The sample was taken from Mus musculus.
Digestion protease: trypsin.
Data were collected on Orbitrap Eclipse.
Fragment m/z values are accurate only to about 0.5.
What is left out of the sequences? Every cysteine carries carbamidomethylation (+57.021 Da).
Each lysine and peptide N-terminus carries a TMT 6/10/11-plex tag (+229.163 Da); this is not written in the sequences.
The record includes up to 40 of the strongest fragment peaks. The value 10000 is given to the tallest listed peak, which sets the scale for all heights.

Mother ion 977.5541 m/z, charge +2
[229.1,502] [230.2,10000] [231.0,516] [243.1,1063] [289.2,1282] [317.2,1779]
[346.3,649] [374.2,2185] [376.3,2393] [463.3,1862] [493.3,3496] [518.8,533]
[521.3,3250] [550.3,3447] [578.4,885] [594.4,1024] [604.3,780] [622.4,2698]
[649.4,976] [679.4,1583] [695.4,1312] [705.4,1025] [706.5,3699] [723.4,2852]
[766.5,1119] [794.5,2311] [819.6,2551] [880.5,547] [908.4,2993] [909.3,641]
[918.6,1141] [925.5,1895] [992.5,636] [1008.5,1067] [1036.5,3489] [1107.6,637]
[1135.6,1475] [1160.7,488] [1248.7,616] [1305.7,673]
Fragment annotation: 376.3: y1 +K | 463.3: y2 +S | 550.3: y3 +S | 649.4: y4 +V | 706.5: y5 +G | 819.6: y6 +L | 918.6: y7 +V | 1160.7: y9 +NQ | 317.2: b1 +S | 374.2: b2 +G | 521.3: b3 +F | 622.4: b4 +T | 723.4: b5 +T | 794.5: b6 +A | 908.4: b7 +N | 1036.5: b8 +Q | 1135.6: b9 +V | 1248.7: b10 +L | 1305.7: b11 +G | 604.3: b4-18 | 705.4: b5-18 | 289.2: a1 | 346.3: a2 | 493.3: a3 | 594.4: a4 | 695.4: a5 | 766.5: a6 | 880.5: a7 | 1008.5: a8 | 1107.6: a9 | 909.3: b7 M+1
Peptide candidates:
#1 SGFTTANQVLGVSSK [0.99]
Precursor mass error: -0.0 ppm
Intensity explained: 76%
Cleavages seen: 14 of 14
Neutral mass: 1953.094 Da
Residues whose order the peaks leave open: none